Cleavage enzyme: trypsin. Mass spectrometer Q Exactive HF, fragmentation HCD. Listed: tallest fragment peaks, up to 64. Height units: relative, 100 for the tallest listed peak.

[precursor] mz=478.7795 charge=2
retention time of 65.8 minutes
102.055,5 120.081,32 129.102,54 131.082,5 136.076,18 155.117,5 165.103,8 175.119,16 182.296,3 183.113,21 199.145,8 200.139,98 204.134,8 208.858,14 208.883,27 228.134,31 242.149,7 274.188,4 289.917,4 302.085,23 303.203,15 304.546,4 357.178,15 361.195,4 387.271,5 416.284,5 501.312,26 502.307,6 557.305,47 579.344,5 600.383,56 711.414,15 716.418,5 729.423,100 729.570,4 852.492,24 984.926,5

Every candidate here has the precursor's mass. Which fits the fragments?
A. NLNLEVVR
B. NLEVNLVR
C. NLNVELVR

B: NLEVNLVR.

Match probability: 99%
Interpreted peaks: 175.119 is y1 | 274.188 is y2 | 387.271 is y3 | 501.312 is y4 | 600.383 is y5 | 729.423 is y6 | 228.134 is b2 | 357.178 is b3 | 711.414 is y6-H2O | 200.139 is a2 | 102.055 is imm. E